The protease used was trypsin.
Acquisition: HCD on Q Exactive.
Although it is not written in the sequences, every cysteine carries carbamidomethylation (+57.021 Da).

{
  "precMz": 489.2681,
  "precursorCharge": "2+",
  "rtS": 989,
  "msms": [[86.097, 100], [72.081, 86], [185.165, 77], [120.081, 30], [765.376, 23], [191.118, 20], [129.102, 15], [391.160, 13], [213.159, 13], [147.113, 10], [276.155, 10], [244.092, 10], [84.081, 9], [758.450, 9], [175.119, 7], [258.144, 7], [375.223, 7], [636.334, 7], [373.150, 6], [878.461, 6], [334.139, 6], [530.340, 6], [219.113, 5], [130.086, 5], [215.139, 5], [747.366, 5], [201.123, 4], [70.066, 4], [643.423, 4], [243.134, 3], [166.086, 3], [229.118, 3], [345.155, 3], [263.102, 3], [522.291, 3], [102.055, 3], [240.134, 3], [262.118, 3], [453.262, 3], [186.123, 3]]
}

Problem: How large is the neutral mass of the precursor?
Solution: From (m/z − 1.00728) × 2 we get 976.522 Da.

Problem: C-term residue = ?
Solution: K, that is, lysine.

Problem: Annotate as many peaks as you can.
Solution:
* 147.11 = y1+ +K
* 276.16 = y2+ +E
* 375.22 = y3+ +V
* 522.29 = y4+ +F
* 636.33 = y5+ +N
* 765.38 = y6+ +E
* 878.46 = y7+ +I
* 213.16 = b2+ +VI
* 129.10 = y1-H2O+
* 130.09 = y1-NH3+
* 258.14 = y2-H2O+
* 747.37 = y6-H2O+
* 185.17 = a2+
* 201.12 = internal VE-CO
* 215.14 = internal IE-CO
* 229.12 = internal VE
* 243.13 = internal IE
* 244.09 = internal EN
* 262.12 = internal NF
* 373.15 = internal ENF-H2O
* 391.16 = internal ENF
* 72.08 = Imm-V
* 84.08 = Imm-K-NH3
* 86.10 = Imm-L/I
* 102.06 = Imm-E
* 120.08 = Imm-F

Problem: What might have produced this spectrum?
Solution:
1. VIENFVEK (very high)